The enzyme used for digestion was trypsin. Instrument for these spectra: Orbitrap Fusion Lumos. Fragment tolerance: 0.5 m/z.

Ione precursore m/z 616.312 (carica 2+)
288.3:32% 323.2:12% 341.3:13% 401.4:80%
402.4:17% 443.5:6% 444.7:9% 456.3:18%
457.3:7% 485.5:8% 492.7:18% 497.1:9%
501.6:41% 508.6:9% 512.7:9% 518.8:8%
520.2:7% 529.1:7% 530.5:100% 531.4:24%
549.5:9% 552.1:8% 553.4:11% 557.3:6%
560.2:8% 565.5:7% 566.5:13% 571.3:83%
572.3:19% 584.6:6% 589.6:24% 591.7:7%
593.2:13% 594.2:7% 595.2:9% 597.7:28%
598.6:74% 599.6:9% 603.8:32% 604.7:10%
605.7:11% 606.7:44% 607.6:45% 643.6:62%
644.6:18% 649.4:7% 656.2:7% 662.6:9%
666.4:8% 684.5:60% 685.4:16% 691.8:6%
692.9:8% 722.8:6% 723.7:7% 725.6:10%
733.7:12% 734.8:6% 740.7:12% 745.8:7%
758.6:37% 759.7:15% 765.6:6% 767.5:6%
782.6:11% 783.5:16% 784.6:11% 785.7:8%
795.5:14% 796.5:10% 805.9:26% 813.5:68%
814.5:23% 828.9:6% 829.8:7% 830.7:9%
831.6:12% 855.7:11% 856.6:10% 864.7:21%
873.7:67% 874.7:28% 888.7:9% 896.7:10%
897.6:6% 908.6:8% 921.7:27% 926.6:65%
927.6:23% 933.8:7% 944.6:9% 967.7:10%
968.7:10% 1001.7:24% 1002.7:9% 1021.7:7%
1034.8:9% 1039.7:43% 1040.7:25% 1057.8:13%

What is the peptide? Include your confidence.
1) ETQDDLELLR - 99%

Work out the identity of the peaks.
m/z 288.3: y2
m/z 341.3: b3-H2O
m/z 401.4: y3
m/z 402.4: y3 isotope
m/z 456.3: b4-H2O
m/z 501.6: y8 2+
m/z 530.5: y4
m/z 531.4: y4 isotope
m/z 552.1: y9 2+
m/z 607.6: p-H2O 2+
m/z 643.6: y5
m/z 644.6: y5 isotope
m/z 684.5: b6-H2O
m/z 758.6: y6
m/z 759.7: y6 isotope
m/z 813.5: b7-H2O
m/z 855.7: y7-H2O
m/z 873.7: y7
m/z 874.7: y7 isotope
m/z 926.6: b8-H2O
m/z 927.6: b8-H2O isotope
m/z 944.6: b8
m/z 1001.7: y8
m/z 1002.7: y8 isotope
m/z 1039.7: b9-H2O